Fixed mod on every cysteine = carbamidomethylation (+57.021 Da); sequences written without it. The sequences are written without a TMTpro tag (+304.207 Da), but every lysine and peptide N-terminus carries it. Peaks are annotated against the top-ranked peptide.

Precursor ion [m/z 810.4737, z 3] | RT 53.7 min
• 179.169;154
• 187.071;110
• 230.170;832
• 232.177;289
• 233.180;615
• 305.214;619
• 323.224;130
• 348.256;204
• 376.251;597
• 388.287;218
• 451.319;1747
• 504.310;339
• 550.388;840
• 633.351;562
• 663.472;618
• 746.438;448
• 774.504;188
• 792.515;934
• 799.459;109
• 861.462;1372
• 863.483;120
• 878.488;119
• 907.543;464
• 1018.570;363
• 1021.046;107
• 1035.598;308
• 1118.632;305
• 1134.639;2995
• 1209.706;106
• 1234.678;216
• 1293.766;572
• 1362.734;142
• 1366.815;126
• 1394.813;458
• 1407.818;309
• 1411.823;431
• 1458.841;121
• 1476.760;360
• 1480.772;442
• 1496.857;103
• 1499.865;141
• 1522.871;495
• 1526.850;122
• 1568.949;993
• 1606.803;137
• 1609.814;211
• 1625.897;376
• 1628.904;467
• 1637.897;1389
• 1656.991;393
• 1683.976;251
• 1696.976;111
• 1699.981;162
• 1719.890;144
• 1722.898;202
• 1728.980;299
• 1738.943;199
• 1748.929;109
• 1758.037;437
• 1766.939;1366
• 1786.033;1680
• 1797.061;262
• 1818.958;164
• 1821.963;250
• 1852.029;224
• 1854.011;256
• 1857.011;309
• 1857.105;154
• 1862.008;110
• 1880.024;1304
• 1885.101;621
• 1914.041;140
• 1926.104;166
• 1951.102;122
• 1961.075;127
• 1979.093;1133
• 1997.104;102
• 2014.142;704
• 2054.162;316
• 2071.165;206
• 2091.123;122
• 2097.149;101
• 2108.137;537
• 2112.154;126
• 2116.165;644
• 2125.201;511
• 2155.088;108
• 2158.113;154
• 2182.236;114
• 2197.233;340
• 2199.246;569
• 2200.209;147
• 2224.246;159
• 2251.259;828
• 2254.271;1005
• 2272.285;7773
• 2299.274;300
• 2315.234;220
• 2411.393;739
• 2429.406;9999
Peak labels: 305.214 tag ion | 348.256 a1 | 376.251 b1 | 451.319 y1 | 504.310 b2 | 550.388 y2 | 633.351 b3 | 663.472 y3 | 746.438 b4 | 774.504 y4-H2O | 792.515 y4 | 861.462 b5 | 907.543 y5 | 1018.570 y6-NH3 | 1035.598 y6 | 1118.632 y7-H2O | 1293.766 b6 | 1366.815 a7 | 1394.813 b7 | 1522.871 b8 | 1568.949 y8 | 1637.897 b9 | 1683.976 y9 | 1738.943 a10 | 1748.929 b10-H2O | 1766.939 b10 | 1797.061 y10 | 1852.029 a11 | 1862.008 b11-H2O | 1880.024 b11 | 1926.104 y11 | 1951.102 a12 | 1961.075 b12-H2O | 1979.093 b12 | 2054.162 y12 | 2429.406 precursor
Peptide candidates:
#1 AQELDKTQDELVK (prob. 99%)
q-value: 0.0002

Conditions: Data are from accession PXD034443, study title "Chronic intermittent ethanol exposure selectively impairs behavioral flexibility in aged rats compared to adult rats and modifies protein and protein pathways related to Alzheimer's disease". Organism: Rattus norvegicus. Sample details: material: hippocampus; time: aged (70 weeks old at start); tmt mix: ethanol gavage and water gavage rats; fraction: 21. Peptides were generated by digestion with trypsin. What were the spectra measured on? Q Exactive HF.